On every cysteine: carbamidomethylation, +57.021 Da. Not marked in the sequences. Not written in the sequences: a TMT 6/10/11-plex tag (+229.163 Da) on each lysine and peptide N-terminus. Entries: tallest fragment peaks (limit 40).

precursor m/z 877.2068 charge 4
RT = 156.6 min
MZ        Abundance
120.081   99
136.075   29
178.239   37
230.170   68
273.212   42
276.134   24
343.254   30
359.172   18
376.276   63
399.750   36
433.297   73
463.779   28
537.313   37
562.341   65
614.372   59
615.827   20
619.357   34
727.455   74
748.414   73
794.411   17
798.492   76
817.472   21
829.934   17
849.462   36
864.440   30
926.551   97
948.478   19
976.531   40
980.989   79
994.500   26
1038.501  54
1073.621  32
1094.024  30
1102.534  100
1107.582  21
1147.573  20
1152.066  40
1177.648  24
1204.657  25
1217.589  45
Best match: IVGDLAQFMVQNGLSRAEAEAQAEELSFPR
How sure: strong
PTMs: only the fixed ones; Molecular formula: C150[13C]4H246N41[15N]O49S; Theoretical neutral mass: 3504.7874 Da; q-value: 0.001; Protein: pyruvate carboxylase (PC, A0ABI8ASF2); Measured neutral mass: 3504.798 Da; Order not fixed by the main ion series: V2-D4, V10-N12, G13-E20, A21-Q22, A23-E25, L26-R30
Matched peaks:
619.357	y5
948.478	y8
1147.573	y10
980.989	y18^2+
343.254	b1
614.372	b4
727.455	b5
798.492	b6
926.551	b7
1073.621	b8
1204.657	b9
276.134	internal QF
359.172	internal MVQ
120.081	imm(F)
230.170	intact tag

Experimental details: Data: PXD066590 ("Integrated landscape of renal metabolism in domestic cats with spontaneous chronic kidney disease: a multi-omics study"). The material is from Felis catus. The sample: material: kidney medulla. The digesting enzyme was trypsin. Data acquired on Orbitrap Fusion Lumos.